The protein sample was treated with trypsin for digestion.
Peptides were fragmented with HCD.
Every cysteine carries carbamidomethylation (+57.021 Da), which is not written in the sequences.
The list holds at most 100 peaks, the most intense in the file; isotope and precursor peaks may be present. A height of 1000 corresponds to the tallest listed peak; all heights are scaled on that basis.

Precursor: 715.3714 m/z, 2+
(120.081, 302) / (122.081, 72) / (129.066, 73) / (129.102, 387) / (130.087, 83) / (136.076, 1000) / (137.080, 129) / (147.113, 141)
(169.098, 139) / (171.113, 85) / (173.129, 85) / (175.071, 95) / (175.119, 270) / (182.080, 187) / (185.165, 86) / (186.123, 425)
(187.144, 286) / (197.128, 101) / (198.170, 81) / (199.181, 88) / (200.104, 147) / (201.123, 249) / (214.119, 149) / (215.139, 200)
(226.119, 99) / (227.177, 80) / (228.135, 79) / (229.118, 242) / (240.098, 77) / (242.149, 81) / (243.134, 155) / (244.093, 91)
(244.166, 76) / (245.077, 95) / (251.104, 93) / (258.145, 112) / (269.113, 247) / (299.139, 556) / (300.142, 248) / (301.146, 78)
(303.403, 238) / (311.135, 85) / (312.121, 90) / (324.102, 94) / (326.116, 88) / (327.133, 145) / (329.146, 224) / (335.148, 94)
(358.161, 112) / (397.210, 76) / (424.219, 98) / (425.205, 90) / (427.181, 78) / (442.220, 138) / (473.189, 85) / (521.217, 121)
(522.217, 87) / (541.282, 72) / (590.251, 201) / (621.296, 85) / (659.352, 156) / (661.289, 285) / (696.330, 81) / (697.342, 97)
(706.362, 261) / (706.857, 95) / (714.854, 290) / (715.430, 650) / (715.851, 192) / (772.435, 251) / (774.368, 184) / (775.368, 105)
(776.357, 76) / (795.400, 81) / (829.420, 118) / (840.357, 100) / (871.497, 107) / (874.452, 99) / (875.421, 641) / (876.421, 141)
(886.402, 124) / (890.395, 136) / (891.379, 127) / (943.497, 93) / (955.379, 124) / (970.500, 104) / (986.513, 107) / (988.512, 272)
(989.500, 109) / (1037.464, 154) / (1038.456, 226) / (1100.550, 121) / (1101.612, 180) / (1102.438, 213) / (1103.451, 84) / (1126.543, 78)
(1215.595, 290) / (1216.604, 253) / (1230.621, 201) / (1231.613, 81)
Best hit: QAELITIAGDENR
Assignment confidence: confident, 99%
Could also be: none close
Chemical formula: C59H100N18O23; Calculated monoisotopic mass: 1428.7209 Da; Backbone bonds with an ion: 8 of 12; Order taken from the database: Q1-A2, G9-N12
Fragment assignments: 175.12 (y1), 200.10 (b2), 242.15 (IAG internal), 244.09 (AGD internal), 311.14 (b3-18), 312.12 (b3-17), 329.15 (b3), 424.22 (b4-18), 425.21 (b4-17), 590.25 (y5), 661.29 (y6), 706.36 (prec-18^2+), 706.86 (prec-18^2+ isotope), 774.37 (y7), 775.37 (y7 isotope), 875.42 (y8), 876.42 (y8 isotope), 970.50 (y9-18), 988.51 (y9), 1230.62 (y11)